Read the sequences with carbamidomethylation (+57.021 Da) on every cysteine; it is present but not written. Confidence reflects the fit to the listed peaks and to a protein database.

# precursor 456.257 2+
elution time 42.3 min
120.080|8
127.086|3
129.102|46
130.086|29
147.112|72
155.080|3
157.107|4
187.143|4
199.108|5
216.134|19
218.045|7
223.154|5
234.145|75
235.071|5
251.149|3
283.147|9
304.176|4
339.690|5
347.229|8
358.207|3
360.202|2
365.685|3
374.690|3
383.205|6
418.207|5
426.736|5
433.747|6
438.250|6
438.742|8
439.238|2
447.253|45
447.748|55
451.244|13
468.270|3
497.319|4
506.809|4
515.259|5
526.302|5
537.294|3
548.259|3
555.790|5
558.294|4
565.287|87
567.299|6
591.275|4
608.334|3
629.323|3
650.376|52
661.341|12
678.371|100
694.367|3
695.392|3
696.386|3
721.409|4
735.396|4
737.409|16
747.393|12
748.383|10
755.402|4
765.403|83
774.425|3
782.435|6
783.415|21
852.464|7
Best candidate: RFFNLSK
Estimated probability: 0.99
Modifications: none; Calculated mass: 910.5025 Da; Matched intensity: 81%; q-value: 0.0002
Matched peaks:
120.080|8 <imm F>
127.086|3 <unassigned>
129.102|46 <y1-H2O+>
130.086|29 <y1-NH3+>
147.112|72 <y1+>
155.080|3 <unassigned>
157.107|4 <unassigned>
187.143|4 <unassigned>
199.108|5 <unassigned>
216.134|19 <y2-H2O+>
218.045|7 <unassigned>
223.154|5 <unassigned>
234.145|75 <y2+>
235.071|5 <unassigned>
251.149|3 <unassigned>
283.147|9 <b4++>
304.176|4 <b2+>
339.690|5 <b5++>
347.229|8 <y3+>
358.207|3 <unassigned>
360.202|2 <unassigned>
365.685|3 <unassigned>
374.690|3 <b6-NH3++>
383.205|6 <b6++>
418.207|5 <unassigned>
426.736|5 <unassigned>
433.747|6 <unassigned>
438.250|6 <unassigned>
438.742|8 <unassigned>
439.238|2 <unassigned>
447.253|45 <precursor-H2O++>
447.748|55 <precursor-NH3++>
451.244|13 <b3+>
468.270|3 <unassigned>
497.319|4 <unassigned>
506.809|4 <unassigned>
515.259|5 <unassigned>
526.302|5 <unassigned>
537.294|3 <a4+>
548.259|3 <b4-NH3+>
555.790|5 <unassigned>
558.294|4 <unassigned>
565.287|87 <b4+>
567.299|6 <unassigned>
591.275|4 <unassigned>
608.334|3 <y5+>
629.323|3 <unassigned>
650.376|52 <a5+>
661.341|12 <b5-NH3+>
678.371|100 <b5+>
694.367|3 <unassigned>
695.392|3 <unassigned>
696.386|3 <unassigned>
721.409|4 <unassigned>
735.396|4 <unassigned>
737.409|16 <a6+>
747.393|12 <b6-H2O+>
748.383|10 <b6-NH3+>
755.402|4 <y6+>
765.403|83 <b6+>
774.425|3 <unassigned>
782.435|6 <unassigned>
783.415|21 <unassigned>
852.464|7 <unassigned>

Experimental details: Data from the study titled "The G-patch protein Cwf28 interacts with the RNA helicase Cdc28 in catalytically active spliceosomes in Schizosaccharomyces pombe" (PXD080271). Taxonomy: Schizosaccharomyces pombe. Conditions of this sample: strain: h- cwf28-TAP::KanMX4; genotype: Cwf28 C-terminally TAP-tagged; material: tandem affinity purification eluate from cells; treatment: bait: Cwf28-TAP; medium: YE + 5S, 32 °C; extract: tandem affinity purification, tryptic digest. The protease here was trypsin. Instrument and fragmentation method: LTQ Orbitrap Elite, HCD.